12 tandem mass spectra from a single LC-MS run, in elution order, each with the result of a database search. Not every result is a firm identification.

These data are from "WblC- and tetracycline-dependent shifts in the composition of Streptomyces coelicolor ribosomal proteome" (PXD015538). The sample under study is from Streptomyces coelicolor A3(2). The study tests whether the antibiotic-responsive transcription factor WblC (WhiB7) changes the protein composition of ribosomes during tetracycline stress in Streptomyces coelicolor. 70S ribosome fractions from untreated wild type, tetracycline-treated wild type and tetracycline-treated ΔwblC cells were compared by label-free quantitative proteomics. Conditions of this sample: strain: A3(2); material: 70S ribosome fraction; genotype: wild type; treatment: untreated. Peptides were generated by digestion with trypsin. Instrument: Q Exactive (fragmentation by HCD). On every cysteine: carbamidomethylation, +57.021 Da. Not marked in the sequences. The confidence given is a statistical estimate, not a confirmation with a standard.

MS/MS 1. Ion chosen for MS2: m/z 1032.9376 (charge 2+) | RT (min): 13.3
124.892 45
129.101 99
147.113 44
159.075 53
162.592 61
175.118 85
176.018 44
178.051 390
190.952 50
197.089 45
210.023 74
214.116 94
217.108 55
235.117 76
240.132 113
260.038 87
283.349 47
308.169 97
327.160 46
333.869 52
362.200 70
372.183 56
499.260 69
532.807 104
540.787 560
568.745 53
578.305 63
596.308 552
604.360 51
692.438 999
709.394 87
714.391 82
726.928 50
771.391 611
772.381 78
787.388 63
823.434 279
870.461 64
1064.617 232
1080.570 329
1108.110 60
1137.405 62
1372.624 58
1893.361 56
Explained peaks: no ion series assigned
Leading candidate: unassigned

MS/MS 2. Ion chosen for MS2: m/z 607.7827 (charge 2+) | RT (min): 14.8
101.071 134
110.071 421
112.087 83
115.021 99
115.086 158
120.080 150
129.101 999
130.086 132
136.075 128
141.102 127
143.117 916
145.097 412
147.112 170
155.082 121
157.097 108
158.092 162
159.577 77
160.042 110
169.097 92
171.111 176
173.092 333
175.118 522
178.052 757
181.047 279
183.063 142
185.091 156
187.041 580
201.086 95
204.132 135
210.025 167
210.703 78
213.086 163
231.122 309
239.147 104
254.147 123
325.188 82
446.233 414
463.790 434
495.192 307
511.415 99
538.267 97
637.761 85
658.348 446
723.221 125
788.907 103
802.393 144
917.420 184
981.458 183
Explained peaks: 175.118 y1 +R; 658.348 y6; 802.393 y8 +GS; 917.420 y9 +D; 201.086 b2 +(ac)-SA; 158.092 y1-17; 173.092 a2; 112.087 immonium R-17
Leading candidate: (ac)-SAPDGSPVGTER [favoured, 80%]; something else [outside chance, 20%]

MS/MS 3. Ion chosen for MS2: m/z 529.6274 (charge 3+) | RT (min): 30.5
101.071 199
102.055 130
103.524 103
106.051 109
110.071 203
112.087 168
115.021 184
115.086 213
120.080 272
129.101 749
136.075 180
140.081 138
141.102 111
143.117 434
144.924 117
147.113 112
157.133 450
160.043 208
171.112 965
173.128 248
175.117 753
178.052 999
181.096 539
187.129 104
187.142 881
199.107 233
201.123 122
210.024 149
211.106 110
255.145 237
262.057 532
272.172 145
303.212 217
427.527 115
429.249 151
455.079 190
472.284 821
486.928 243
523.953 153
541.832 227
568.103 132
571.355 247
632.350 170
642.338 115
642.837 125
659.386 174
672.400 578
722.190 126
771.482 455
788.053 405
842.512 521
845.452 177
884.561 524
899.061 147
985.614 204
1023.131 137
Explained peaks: no ion series assigned
Leading candidate: no reliable match

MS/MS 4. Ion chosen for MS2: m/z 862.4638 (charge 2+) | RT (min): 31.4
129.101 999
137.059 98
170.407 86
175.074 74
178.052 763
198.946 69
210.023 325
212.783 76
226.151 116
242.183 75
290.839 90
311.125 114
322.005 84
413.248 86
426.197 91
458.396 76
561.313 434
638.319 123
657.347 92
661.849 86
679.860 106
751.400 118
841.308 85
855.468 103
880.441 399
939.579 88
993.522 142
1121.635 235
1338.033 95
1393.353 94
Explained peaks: 880.441 b7; 993.522 b8 +L; 129.101 y1-18
Leading candidate: KFELFTNLDAVKNGK [uncertain, 45%]; something else [uncertain, 55%]

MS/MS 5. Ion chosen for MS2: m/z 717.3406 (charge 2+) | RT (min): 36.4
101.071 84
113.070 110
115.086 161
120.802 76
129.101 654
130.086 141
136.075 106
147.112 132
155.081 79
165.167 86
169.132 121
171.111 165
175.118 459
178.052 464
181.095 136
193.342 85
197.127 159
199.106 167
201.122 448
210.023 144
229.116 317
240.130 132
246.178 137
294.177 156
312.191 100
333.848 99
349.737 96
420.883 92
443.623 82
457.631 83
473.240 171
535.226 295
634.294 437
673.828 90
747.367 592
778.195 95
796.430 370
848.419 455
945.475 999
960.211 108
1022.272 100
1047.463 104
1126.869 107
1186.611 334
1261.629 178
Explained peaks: no ion series assigned
Leading candidate: unknown

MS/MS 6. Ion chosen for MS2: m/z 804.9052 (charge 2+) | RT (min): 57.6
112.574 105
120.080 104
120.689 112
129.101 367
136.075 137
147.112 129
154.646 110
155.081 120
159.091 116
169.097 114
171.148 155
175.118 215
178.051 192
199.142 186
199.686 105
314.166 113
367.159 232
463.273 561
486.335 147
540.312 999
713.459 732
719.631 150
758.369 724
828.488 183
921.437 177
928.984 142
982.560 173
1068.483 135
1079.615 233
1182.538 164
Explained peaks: 175.118 y1 +R; 758.369 y7; 921.437 y8 +Y; 1068.483 y9 +F; 1182.538 y10 +N; 199.142 b2 +VV; 314.166 b3 +D; 171.148 a2; 120.080 immonium F; 136.075 immonium Y
Leading candidate: VVDINFYPTEQAGR [probable, 90%]
Chemical formula: C72H109N19O23 | Mass error: +0.9 ppm | Order taken from the database: P8-G13

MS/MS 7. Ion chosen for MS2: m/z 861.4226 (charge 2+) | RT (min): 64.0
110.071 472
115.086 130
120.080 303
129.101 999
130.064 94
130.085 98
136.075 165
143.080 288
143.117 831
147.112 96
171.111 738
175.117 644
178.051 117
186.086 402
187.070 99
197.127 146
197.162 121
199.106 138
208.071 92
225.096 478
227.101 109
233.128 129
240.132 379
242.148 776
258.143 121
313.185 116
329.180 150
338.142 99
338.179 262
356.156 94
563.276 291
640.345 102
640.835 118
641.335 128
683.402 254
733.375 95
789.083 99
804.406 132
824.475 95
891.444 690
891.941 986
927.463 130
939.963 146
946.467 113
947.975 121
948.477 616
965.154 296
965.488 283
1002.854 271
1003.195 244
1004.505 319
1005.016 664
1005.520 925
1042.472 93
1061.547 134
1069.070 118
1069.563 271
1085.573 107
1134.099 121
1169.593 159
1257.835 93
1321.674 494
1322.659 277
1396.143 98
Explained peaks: 147.112 y1 +K; 563.276 y4 +WTE; 733.375 y6 +GI; 804.406 y7 +A; 891.444 y8 +S; 1061.547 y10 +GL; 1321.674 y12 +PY; 186.086 b2 +AN; 129.101 y1-18; 130.085 y1-17; 258.143 y2-18; 136.075 immonium Y
Leading candidate: ANNTPYGLSAGIWTEK [probable, 90%]
Chemical formula: C77H116N20O25 | Mass error: -6.6 ppm | Order taken from the database: A1-N2, N3-T4, P5-Y6, G7-L8, G11-I12, W13-E15

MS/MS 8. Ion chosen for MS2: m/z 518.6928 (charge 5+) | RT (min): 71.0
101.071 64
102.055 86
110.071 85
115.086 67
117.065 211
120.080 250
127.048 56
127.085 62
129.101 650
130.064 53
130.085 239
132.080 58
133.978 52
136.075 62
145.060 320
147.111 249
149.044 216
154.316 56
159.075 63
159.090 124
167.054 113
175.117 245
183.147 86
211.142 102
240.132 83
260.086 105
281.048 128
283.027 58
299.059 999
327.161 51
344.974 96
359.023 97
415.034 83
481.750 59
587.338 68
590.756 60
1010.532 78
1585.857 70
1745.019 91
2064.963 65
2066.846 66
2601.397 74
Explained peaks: no ion series assigned
Leading candidate: no confident match

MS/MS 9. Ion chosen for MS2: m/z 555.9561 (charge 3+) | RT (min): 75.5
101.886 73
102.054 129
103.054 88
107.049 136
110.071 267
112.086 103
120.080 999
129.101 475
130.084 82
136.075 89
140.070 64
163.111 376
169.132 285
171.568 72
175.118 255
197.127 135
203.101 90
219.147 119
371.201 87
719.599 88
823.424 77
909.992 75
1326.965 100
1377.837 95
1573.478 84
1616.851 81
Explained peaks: no ion series assigned
Leading candidate: no confident match

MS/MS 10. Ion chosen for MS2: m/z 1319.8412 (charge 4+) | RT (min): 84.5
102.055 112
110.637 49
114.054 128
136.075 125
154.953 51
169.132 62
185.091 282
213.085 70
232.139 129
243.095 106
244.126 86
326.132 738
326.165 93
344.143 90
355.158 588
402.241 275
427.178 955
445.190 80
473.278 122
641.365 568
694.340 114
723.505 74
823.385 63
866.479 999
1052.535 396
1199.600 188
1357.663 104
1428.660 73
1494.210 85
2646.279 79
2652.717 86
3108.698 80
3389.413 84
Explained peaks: no ion series assigned
Leading candidate: unknown

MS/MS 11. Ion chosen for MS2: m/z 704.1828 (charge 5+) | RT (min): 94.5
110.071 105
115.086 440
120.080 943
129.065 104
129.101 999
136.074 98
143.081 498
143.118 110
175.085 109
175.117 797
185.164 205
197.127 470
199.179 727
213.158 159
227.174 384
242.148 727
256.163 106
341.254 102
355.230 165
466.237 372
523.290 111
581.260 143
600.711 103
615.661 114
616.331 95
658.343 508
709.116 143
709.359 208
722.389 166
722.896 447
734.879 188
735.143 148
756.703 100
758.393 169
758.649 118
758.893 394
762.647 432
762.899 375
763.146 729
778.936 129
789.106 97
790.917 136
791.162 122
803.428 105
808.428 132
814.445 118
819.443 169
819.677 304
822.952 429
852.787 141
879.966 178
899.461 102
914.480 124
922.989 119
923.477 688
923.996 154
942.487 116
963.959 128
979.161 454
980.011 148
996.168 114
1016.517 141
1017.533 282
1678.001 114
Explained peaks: no ion series assigned
Leading candidate: no reliable match

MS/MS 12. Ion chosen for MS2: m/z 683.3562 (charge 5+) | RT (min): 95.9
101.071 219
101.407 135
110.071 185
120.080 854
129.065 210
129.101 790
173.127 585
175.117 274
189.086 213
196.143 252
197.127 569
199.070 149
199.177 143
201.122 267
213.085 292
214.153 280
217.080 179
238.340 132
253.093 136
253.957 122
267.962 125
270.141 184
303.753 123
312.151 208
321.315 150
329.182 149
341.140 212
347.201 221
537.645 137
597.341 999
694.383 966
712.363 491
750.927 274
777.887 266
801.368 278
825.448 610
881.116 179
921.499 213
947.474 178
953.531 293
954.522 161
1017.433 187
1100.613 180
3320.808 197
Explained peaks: no ion series assigned
Leading candidate: none found